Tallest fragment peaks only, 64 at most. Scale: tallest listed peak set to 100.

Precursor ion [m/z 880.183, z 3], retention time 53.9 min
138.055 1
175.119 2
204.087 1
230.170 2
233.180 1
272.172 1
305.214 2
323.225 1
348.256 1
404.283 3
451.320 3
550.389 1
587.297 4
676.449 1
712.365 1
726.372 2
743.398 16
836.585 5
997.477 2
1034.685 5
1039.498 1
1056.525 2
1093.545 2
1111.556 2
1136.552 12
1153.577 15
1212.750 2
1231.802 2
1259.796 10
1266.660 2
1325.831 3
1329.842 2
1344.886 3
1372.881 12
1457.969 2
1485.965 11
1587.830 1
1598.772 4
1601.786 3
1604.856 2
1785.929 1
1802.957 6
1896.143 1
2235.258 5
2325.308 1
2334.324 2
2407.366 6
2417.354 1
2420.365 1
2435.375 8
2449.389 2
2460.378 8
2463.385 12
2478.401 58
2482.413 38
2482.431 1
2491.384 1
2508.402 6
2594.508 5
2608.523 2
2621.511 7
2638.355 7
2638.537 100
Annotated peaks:
  175.119 y1
  272.172 y2
  305.214 tag ion
  404.283 b1
  587.297 y5
  726.372 y6-NH3
  743.398 y6
  836.585 b2
  1034.685 b4
  1039.498 y9-NH3
  1056.525 y9
  1136.552 y10-NH3
  1153.577 y10
  1231.802 a6
  1259.796 b6
  1266.660 y11
  1344.886 a7
  1372.881 b7
  1457.969 a8
  1485.965 b8
  1587.830 y14-NH3
  1604.856 y14
  1785.929 y16-NH3
  1802.957 y16
  1896.143 b12
  2235.258 y17
  2638.537 precursor
Matches:
  [TMTpro]-VK[TMTpro]PTPQLLPPTDRPMSPR (99%)
Explained intensity: 53%
Bonds covered: 11 of 17
Protein's organism: Rattus norvegicus
Neutral mass: 2637.527 Da

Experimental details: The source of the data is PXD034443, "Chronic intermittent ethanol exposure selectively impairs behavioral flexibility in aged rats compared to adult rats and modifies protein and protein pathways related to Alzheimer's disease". Origin (species): Rattus norvegicus. Recorded for this sample: material: hippocampus; time: aged (70 weeks old at start); tmt mix: ethanol gavage and water gavage rats; fraction: 19. Proteolysis: trypsin. MS used: Q Exactive HF.